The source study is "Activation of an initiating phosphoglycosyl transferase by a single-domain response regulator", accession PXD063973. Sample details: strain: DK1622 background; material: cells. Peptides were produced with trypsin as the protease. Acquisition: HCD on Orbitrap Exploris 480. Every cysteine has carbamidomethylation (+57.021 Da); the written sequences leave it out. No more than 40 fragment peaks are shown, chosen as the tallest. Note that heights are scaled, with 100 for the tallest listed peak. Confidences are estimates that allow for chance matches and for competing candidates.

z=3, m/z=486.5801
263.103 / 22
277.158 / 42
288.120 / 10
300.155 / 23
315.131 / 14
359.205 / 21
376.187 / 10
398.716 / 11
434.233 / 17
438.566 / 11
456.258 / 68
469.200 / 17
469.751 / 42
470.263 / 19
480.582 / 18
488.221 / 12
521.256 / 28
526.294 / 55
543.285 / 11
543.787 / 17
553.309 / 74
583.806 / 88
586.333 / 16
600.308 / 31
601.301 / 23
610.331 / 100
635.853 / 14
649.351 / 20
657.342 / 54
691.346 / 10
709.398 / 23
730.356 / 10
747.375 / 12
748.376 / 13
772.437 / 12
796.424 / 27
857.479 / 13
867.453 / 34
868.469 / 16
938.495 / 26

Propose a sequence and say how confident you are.
GSFDLAAFKGESTK (99%)

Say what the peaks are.
521.256 [y5] | 649.351 [y6] | 796.424 [y7] | 398.716 [y7++] | 867.453 [y8] | 434.233 [y8++] | 938.495 [y9] | 469.751 [y9++] | 526.294 [y10++] | 583.806 [y11++] | 657.342 [y12++] | 438.566 [y12+++] | 480.582 [precursor-H2O+++] | 300.155 [internal DLA] | 376.187 [internal FDL]
Apparently also in the isolation window: TADQAIFVGPPPSR, charge 3, m/z 485.92; its peaks: 288.120 [b3] | 359.205 [y3] | 456.258 [y4] | 553.309 [y5] | 610.331 [y6] | 709.398 [y7]